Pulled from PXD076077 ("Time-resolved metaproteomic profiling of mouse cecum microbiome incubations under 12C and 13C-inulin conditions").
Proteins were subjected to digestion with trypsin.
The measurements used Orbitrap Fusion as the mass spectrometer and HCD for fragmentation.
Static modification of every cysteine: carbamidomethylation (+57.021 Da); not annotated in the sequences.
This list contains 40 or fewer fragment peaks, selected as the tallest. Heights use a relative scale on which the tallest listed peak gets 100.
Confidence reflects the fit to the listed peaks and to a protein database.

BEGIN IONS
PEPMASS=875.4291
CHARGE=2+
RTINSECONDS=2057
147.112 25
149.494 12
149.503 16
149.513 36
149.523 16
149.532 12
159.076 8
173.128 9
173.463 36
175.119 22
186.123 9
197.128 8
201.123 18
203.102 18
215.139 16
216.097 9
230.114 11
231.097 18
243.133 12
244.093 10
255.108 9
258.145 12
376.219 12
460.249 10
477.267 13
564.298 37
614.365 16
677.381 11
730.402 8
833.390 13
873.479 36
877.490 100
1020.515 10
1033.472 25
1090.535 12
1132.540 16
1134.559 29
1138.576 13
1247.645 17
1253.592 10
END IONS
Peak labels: 147.112 = y1, 376.219 = y3, 477.267 = y4, 564.298 = y5, 677.381 = y6, 1020.515 = y9, 1134.559 = y10, 1247.645 = y11, 231.097 = b2, 258.145 = y2-NH3, 203.102 = a2
Putative peptide: TENGTLNDDIISTTQK 99%
Mods: none
Theoretical neutral mass: 1748.8428 Da
Mass error: +0.5 ppm
Matched intensity: 28%
Cleavages seen: 9 of 15
Stretches of unproven order: T1-E2, N3-T5, D8-I10, T14-Q15